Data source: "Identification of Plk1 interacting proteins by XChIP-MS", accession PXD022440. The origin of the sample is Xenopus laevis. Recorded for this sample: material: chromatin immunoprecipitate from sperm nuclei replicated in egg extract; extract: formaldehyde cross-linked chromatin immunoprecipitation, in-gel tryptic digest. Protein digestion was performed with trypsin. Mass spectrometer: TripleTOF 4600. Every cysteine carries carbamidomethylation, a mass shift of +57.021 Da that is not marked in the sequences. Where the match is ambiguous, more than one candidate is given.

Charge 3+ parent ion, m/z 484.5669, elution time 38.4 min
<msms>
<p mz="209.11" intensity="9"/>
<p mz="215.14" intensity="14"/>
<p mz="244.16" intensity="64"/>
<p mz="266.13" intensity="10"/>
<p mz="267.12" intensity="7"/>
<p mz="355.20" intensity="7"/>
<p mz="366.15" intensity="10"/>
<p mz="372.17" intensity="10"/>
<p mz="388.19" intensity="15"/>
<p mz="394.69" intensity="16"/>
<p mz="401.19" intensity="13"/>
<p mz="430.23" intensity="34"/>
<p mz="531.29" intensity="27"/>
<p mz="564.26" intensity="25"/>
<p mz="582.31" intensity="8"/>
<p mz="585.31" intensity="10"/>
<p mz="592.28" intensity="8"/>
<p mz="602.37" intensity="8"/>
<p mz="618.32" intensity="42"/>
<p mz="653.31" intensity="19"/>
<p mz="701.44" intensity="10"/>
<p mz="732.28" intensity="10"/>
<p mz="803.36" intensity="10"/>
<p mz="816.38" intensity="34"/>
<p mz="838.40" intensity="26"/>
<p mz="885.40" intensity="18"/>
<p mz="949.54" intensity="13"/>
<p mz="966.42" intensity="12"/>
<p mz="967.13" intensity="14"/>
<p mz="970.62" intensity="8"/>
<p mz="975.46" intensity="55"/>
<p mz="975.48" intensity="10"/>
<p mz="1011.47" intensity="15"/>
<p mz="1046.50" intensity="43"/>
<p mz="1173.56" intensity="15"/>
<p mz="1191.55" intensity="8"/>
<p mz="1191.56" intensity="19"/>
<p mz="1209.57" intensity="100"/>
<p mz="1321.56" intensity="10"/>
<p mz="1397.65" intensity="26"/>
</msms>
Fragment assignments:
m/z 244.16: y_2
m/z 430.23: y_4
m/z 531.29: y_5
m/z 618.32: y_6
m/z 838.40: y_8
m/z 975.46: y_9
m/z 1046.50: y_10
m/z 1209.57: y_11
m/z 355.20: y_3-H2O
m/z 1191.55: y_11-H2O
m/z 388.19: b_3-H2O
m/z 653.31: b_6-H2O
m/z 816.38: b_7-H2O
m/z 215.14: a_2
m/z 209.11: int AH
Best match: ELYAHGYSTGEPK
Posterior probability: 99%
Mods: none
Chemical formula: C65H94N16O22
Calculated mass: 1450.6729 Da
Precursor error: +4.1 ppm
Bond coverage: 8 of 12
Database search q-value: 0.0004
Protein match: Glutathione S-transferase 3, mitochondrial (mgst3.L, Q5PQ49)
Taxon: Xenopus laevis
Neutral mass: 1450.679 Da